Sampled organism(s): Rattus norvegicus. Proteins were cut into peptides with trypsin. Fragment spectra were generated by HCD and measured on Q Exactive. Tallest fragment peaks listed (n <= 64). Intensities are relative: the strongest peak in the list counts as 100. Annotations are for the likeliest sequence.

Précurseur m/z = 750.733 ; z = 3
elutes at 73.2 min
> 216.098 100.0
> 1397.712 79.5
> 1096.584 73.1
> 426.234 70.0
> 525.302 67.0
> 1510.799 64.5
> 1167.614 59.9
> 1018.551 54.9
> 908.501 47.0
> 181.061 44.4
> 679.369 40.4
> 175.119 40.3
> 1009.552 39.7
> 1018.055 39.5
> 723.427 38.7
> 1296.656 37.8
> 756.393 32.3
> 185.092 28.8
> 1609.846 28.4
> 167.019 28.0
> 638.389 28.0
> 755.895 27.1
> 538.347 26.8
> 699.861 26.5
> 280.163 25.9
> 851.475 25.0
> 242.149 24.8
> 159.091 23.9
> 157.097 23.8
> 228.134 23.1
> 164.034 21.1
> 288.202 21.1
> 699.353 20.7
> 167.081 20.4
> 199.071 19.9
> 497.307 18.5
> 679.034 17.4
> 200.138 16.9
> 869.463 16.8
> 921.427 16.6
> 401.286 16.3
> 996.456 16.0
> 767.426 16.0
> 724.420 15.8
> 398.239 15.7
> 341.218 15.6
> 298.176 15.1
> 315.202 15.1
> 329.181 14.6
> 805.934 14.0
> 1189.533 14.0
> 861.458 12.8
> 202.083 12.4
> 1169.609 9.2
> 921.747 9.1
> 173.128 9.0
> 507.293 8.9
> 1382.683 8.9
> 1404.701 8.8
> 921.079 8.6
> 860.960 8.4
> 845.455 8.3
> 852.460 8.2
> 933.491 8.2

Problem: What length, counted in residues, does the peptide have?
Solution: 21 residues in total.

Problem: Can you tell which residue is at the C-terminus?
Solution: That is arginine (R).

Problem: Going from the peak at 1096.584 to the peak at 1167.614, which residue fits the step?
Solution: The distance between the peaks is 71.030, which fits the residue mass of alanine (A), 71.037.

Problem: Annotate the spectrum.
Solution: internal-PS-CO = 157.097, internal-PS-H2O = 167.081, y1 = 175.119, internal-PS = 185.092, b2-NH3 = 199.071, internal-QV-CO = 200.138, b2 = 216.098, internal-QV = 228.134, internal-LQ = 242.149, internal-PSL-H2O = 280.163, y2 = 288.202, internal-PSL = 298.176, internal-SLQ = 329.181, internal-LQV = 341.218, y3 = 401.286, internal-QPSL = 426.234, internal-PSLQV = 525.302, y4 = 538.347, internal-PSLQVI = 638.389, y19+++ = 679.034, y19+++ isotope = 679.369, y13++ = 699.353, y13++ isotope = 699.861, y6 = 723.427, y14++ = 755.895, y14++ isotope = 756.393, y7 = 851.475, y16-NH3++ = 860.960, y16-NH3++ isotope = 861.458, y16++ = 869.463, y8 = 908.501, y9 = 1009.552, y19++ = 1018.055, y19++ isotope = 1018.551, y10 = 1096.584, y11 = 1167.614, y12 = 1296.656, b14-NH3 = 1382.683, y13 = 1397.712, y14 = 1510.799, y15 = 1609.846

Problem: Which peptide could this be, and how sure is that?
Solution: SQPSLQVITEASTGQGQHLIR
Certainty: 99%